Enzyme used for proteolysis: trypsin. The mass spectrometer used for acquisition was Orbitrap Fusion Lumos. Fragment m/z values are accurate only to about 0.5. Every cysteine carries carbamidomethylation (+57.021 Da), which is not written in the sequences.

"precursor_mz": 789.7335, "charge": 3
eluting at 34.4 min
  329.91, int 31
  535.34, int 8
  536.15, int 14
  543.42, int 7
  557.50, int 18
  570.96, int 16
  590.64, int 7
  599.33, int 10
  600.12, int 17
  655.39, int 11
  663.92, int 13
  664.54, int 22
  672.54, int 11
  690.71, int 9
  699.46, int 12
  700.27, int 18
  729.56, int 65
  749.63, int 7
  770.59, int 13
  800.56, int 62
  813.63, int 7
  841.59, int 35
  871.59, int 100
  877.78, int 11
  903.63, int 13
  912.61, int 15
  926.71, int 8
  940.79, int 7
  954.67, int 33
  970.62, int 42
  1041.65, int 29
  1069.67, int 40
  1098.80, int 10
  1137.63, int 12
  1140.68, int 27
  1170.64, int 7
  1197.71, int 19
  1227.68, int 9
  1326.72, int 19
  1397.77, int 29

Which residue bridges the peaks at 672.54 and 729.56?
A gap of 57.02 fits glycine (G), residue mass 57.02.

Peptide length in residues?
It contains 25 residues.

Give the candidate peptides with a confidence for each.
DLGGRGTLALDAGEAVAAGDIDGPR [99%]

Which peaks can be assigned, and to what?
535.34	b11++
557.50	y5
570.96	b12++
590.64	b13-H2O++
599.33	b13++
663.92	b14++
672.54	y6
690.71	b15-H2O++
699.46	b15++
729.56	y7
770.59	b8
800.56	y8
813.63	a9
841.59	b9
871.59	y9
954.67	b10
970.62	y10
1069.67	b11
1140.68	b12
1170.64	y12
1197.71	b13
1227.68	y13
1326.72	b14
1397.77	b15

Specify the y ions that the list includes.
y5, y6, y7, y8, y9, y10, y12 and y13.